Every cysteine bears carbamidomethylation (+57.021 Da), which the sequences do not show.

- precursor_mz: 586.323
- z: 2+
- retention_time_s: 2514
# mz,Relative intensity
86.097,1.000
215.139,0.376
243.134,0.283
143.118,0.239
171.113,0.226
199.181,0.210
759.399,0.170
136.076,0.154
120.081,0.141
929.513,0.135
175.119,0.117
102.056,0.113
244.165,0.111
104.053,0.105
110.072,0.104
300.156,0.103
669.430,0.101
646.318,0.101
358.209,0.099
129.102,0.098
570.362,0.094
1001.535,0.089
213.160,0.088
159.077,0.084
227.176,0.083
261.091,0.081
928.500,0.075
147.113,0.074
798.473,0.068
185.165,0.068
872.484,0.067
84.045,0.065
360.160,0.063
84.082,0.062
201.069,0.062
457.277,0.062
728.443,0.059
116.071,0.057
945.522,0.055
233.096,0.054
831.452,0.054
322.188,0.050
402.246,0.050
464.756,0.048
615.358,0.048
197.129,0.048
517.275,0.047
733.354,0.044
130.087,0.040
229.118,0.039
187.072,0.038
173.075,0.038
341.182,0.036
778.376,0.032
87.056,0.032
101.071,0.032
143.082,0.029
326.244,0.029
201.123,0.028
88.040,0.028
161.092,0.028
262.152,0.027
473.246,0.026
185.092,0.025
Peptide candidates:
1) LEMEVIVNPK (firm)
Modified residues: none; Chemical formula: C52H90N12O16S; Matched intensity: 54%; Bonds covered: 8 of 9; Precursor neutral mass: 1170.631 Da
Marked peaks:
- y1, 147.11
- y2, 244.17
- y3, 358.21
- y4, 457.28
- y5, 570.36
- y6, 669.43
- y7, 798.47
- y8, 929.51
- b2, 243.13
- y1-H2O, 129.10
- y1-NH3, 130.09
- y3-NH3, 341.18
- a2, 215.14
- internal VI-CO, 185.17
- internal EV-CO, 201.12
- internal VI, 213.16
- internal EV, 229.12
- internal EM-CO, 233.10
- internal EM, 261.09
- internal MEV, 360.16
- internal MEVI, 473.25
- imm E-H2O, 84.05
- imm K-NH3, 84.08
- imm L/I, 86.10
- imm N, 87.06
- imm E, 102.06
- imm M, 104.05

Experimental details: Enzymatic digestion was performed using trypsin. Fragmentation used: HCD.